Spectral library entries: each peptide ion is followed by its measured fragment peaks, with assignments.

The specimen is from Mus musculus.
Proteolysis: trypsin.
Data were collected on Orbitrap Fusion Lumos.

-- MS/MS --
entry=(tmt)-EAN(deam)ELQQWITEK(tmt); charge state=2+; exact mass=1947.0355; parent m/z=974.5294
m/z intensidade atribuição
120.0812 7
136.0762 3
158.0921 4
159.0921 10 imm(W)
165.5750 3
175.1194 11
175.1568 4
176.1598 5
180.1728 3
188.1598 10
199.0712 4
229.1667 4
230.1706 100 cleaved tag
237.4525 4
242.1493 4 internal LQ
245.0772 7 internal N(deam)E
248.1814 7
257.1252 8 internal QQ
265.9179 4
267.8531 3
271.1297 5
311.1347 4
319.1126 3
331.2186 23 a1
359.2135 43 b1
370.2096 6 internal LQQ
376.2764 42 y1
402.2556 8 a2
406.2305 6
413.1670 3
430.2503 26 b2
432.2660 4
435.7030 4
448.2610 17
473.2932 7
474.7934 4
498.2561 6
502.5145 4
505.3193 10 y2
507.2592 7
537.4506 5
541.7704 6
545.2777 86 b3
596.2953 4
606.3671 30 y3
646.3246 7 a4
674.0080 4
674.3206 34 b4
674.3939 18
681.3236 4
683.6821 4
685.4005 4
701.9207 3
719.4512 15 y4
759.4066 6 a5
787.4041 12 b5
905.5291 15 y5
915.4641 19 b6
1033.5898 5 y6
1043.5206 21 b7
1201.6061 6 a8
1229.6001 7 b8
1404.7767 4
1602.7831 4
Confidence: 0.99